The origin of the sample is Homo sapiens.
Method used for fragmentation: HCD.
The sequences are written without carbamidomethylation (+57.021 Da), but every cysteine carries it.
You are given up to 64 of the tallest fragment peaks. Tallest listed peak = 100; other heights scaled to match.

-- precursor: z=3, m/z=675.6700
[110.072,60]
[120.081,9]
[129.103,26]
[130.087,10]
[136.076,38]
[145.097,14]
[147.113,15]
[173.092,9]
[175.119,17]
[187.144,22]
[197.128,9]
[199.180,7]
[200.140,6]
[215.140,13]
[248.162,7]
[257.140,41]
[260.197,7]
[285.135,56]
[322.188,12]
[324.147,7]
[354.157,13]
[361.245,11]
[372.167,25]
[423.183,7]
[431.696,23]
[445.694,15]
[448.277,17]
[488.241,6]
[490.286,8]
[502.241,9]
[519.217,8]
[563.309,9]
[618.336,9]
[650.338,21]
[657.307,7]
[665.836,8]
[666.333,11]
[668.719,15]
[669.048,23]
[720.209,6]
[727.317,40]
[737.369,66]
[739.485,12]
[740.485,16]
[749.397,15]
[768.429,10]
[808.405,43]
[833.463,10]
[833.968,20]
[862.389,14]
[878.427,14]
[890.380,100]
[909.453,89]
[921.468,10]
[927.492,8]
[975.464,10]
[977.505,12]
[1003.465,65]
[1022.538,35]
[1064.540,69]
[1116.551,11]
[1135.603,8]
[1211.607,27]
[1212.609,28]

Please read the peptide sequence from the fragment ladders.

Since the precursor at m/z 675.6700 has charge 3+, its neutral mass is 2023.988 Da.

The y ladder begins at 19.018 (water plus a proton) and is read from the C-terminus:
y1 147.113: +128.095 = K
y2 260.197: +113.084 = L/I
y3 361.245: +101.048 = T
y4 448.277: +87.032 = S
y5 563.309: +115.032 = D
y6 650.338: +87.029 = S
y7 737.369: +87.031 = S
y8 808.405: +71.036 = A
y9 909.453: +101.048 = T
y10 1022.538: +113.085 = L/I
From the last y ion up to MH+: 1002.46 = unidentified residues

b ladder from the N-terminus, baseline proton = 1.007:
b? 372.167: +371.160 = unidentified residues
b? 727.317: +355.150 = unidentified residues
b? 890.380: +163.063 = Y
b? 1003.465: +113.085 = L/I
b? 1116.551: +113.086 = L/I

Combined: [371.160 Da][355.150 Da]YLLTASSDSTLK. These steps give only the mass of each gap. I and L are not distinguished.

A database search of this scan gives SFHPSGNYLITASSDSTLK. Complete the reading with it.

371.160 = SFH (calculated 371.159)
355.150 = PSGN (calculated 355.149)
Total: 2023.985 Da calculated, 2023.988 Da from the precursor.

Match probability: 0.99
Peak labels:
ion	m/z
imm H	110.072
imm F	120.081
y1-H2O	129.103
y1-NH3	130.087
imm Y	136.076
internal-TA-CO	145.097
y1	147.113
internal-TA	173.092
internal-IT-CO	187.144
internal-IT-H2O	197.128
internal-IT	215.140
internal-FH-CO	257.140
y2	260.197
internal-FH	285.135
b3-H2O	354.157
y3	361.245
b3	372.167
b8^2+	445.694
y4	448.277
b9^2+	502.241
internal-PSGNY	519.217
y5	563.309
y6	650.338
b7	727.317
y7	737.369
y8	808.405
a8	862.389
b8	890.380
y9	909.453
a9	975.464
b9	1003.465
y10	1022.538
b10	1116.551